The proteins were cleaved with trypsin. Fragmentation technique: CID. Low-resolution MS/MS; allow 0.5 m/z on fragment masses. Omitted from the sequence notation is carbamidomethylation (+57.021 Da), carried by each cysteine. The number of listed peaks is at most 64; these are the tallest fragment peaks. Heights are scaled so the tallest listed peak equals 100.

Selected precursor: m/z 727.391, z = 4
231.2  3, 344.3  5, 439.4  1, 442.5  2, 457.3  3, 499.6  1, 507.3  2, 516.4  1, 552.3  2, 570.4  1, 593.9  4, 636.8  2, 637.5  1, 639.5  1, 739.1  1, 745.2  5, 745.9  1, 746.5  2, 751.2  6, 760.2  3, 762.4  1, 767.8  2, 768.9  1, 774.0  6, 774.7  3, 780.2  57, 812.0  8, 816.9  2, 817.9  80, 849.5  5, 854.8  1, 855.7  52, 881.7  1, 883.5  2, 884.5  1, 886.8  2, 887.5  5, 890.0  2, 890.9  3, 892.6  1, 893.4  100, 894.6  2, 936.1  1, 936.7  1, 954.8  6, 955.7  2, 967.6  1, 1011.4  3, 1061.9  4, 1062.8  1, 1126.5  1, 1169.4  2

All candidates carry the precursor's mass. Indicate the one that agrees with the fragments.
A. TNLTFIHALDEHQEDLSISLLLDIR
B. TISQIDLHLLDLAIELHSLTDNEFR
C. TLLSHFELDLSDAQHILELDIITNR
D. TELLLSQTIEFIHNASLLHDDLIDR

Choose D, TELLLSQTIEFIHNASLLHDDLIDR. Matching b and y ions: 8 for A, 4 for B, 7 for C and 26 for D.

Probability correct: 99%
Fragment matches:
883.5: y7
760.2: y13(2+)
593.9: y15(3+)
954.8: y16(2+)
1011.4: y17(2+)
1061.9: y18(2+)
1169.4: y20(2+)
780.2: y20(3+)
231.2: b2
344.3: b3
457.3: b4
884.5: y7 13C